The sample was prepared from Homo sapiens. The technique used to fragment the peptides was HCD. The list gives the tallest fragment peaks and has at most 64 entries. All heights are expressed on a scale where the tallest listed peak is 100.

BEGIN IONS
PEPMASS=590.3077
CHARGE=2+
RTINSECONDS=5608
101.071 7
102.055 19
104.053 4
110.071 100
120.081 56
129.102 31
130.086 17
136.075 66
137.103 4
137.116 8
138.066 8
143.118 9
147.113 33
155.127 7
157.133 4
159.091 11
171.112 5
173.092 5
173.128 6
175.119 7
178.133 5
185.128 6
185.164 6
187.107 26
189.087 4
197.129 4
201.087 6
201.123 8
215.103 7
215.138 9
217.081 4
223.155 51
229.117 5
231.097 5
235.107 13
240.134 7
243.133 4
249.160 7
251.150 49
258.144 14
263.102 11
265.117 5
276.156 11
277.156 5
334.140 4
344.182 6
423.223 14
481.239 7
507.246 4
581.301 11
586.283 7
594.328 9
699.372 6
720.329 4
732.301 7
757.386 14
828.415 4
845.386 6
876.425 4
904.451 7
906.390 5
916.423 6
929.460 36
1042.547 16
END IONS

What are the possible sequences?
{"HLTELYFEK": "almost certain"}

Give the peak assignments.
110.071 imm(H)
136.075 imm(Y)
120.081 imm(F)
223.155 a2
251.150 b2
929.460 y7
147.113 y1
129.102 y1-H2O
102.055 imm(E)
130.086 y1-NH3
1042.547 y8
757.386 b6
423.223 y3
258.144 y2-H2O
581.301 precursor-H2O 2+
276.156 y2
215.138 int(LT)
594.328 b5
586.283 y4
249.160 int(LY-CO)
904.451 b7
481.239 b4
699.372 y5
344.182 int(LTE)
277.156 int(LY)
231.097 int(TE)
828.415 y6
197.129 int(LT-H2O)
243.133 int(EL)
507.246 int(TELY)

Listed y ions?
y1, y2, y3, y4, y5, y6, y7 and y8.

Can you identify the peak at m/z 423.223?
mz=423.223; ion=y3; description=the last 3 residues (FEK), charge 1+

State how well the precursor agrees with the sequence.
The expected m/z is 590.3059, making the error +3.1 ppm.